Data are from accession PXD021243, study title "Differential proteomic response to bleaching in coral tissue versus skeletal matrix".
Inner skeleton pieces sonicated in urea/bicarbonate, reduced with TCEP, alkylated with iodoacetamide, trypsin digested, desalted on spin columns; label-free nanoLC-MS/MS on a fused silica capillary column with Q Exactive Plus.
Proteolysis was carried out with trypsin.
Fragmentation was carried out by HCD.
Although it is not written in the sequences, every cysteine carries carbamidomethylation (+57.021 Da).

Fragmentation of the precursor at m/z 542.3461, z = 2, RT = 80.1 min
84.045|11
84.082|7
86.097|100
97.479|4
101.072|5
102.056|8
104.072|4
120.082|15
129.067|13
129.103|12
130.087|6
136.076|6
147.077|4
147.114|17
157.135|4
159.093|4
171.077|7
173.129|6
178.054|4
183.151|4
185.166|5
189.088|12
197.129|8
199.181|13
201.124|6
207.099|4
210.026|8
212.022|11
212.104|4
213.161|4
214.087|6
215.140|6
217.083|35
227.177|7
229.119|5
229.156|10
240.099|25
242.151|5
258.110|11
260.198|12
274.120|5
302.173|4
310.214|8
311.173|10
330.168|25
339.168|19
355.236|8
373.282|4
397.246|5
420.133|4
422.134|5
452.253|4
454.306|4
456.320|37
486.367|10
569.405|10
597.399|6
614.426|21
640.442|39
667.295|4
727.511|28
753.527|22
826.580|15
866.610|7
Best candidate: EQVIQLLLK (very high, 99%)
Modified residues: none
Chemical formula: C50H90N12O14
Error: +7.1 ppm
Intensity explained: 45%
Cleavages seen: 7 of 8
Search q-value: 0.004
Neutral mass: 1082.678 Da
Assignments: 84.05 is imm(E-H2O), 84.08 is imm(K-NH3), 86.10 is imm(L/I), 101.07 is imm(Q), 102.06 is a1, 129.10 is y1-H2O, 130.09 is y1-NH3, 147.11 is y1, 240.10 is b2-H2O, 258.11 is b2, 260.20 is y2, 339.17 is b3-H2O, 355.24 is internal IQL, 373.28 is y3, 452.25 is b4-H2O, 454.31 is internal VIQL, 486.37 is y4, 597.40 is y5-NH3, 614.43 is y5, 727.51 is y6, 826.58 is y7